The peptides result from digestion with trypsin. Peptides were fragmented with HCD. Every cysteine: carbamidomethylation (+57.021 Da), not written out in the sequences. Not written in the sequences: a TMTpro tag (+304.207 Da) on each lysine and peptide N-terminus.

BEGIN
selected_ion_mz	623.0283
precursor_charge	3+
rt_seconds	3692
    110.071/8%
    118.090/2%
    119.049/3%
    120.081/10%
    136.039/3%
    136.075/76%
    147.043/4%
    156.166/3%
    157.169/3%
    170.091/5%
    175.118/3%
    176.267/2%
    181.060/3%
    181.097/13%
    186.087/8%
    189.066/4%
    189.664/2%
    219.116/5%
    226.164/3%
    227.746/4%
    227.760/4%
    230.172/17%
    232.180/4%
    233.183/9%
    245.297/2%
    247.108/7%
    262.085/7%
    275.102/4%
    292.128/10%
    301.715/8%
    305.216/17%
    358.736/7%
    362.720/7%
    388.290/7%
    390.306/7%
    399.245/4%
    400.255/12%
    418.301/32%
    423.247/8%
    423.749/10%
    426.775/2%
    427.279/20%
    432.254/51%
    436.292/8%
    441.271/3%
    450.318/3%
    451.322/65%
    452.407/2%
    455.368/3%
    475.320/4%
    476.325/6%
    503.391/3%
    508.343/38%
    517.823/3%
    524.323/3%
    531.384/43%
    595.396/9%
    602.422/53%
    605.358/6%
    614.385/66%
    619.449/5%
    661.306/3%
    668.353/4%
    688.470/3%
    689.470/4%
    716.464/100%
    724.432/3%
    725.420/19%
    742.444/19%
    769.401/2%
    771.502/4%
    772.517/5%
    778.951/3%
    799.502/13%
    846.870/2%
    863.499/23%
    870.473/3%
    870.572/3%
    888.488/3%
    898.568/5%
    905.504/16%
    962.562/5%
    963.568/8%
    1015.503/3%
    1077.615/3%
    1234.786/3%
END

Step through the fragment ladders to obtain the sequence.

Precursor neutral mass is 1866.063 Da (m/z 623.0283, charge state 3+).

y series from the C-terminal end, starting value H2O + H+ (19.018):
y1 451.322: +432.304 = K(+304.21)
y2 614.385: +163.063 = Y
y3 742.444: +128.059 = Q
y4 905.504: +163.060 = Y
Between the last y ion and the whole peptide (MH+): 961.57 = a gap, not read here

Series: b; read from: N-terminus; start: a proton (1.007):
b1 418.301: +417.294 = L/I with the terminal +304.21
b2 531.384: +113.083 = L/I
b3 602.422: +71.038 = A
b4 716.464: +114.042 = N
b5 863.499: +147.035 = M(+15.99)
b6 962.562: +99.063 = V

Matched to LLANM(+15.99)VYQYK, 1866.057 Da calc. The ladders do not distinguish L from I.

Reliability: firm
Ion assignments: 136.075 is imm Y | 186.087 is int. AN | 226.164 is y1²⁺ | 262.085 is int. NM(+15.99) | 292.128 is int. YQ | 305.216 is cleaved tag | 390.306 is a1 | 418.301 is b1 | 451.322 is y1 | 503.391 is a2 | 531.384 is b2 | 602.422 is b3 | 614.385 is y2 | 688.470 is a4 | 716.464 is b4 | 724.432 is y3-H2O | 725.420 is y3-NH3 | 742.444 is y3 | 799.502 is b5-CH4SO | 863.499 is b5 | 888.488 is y4-NH3 | 898.568 is b6-CH4SO | 905.504 is y4 | 962.562 is b6